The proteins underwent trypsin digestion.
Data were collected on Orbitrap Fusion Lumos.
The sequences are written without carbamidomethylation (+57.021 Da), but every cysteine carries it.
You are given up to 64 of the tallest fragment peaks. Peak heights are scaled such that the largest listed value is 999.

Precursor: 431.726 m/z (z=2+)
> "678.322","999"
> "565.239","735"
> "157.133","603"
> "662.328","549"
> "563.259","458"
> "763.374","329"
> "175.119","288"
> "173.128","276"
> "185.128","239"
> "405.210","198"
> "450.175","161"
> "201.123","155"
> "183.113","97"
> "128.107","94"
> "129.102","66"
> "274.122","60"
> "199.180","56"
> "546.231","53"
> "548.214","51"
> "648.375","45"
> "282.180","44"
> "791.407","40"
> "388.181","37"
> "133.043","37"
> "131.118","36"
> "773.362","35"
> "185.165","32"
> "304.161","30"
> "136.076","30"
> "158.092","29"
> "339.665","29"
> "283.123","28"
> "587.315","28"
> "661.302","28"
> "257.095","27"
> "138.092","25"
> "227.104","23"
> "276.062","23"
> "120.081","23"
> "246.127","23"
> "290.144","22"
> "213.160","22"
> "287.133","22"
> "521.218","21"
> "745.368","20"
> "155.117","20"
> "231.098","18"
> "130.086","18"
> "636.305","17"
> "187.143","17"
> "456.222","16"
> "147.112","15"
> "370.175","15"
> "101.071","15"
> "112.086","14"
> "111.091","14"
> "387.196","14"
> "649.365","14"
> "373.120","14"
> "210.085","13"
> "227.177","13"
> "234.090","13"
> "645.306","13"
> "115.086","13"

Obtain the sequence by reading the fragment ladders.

With a charge of 2+, the precursor at m/z 431.726 amounts to 861.437 Da as a neutral molecule.

Take water plus a proton (19.018) as the start and read the y series from the C-terminus:
y1 175.119: +156.101 = R
y2 290.144: +115.025 = D
y3 450.175: +160.031 = C(+57.02)
y4 563.259: +113.084 = L/I
y5 662.328: +99.069 = V
y6 763.374: +101.046 = T
Taking the last y ion from MH+ leaves 99.07 = V

Assigned peptide VTVLCDR, theoretical mass 861.438 Da. Caveat: nothing in these steps tells L from I.

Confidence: high
Ions assigned: 112.086 immonium R-NH3, 133.043 immonium C(cam), 158.092 y1-NH3, 173.128 a2, 175.119 y1, 183.113 b2-H2O, 201.123 b2, 282.180 b3-H2O, 290.144 y2, 450.175 y3, 546.231 y4-NH3, 563.259 y4, 645.306 y5-NH3, 662.328 y5, 745.368 y6-H2O, 763.374 y6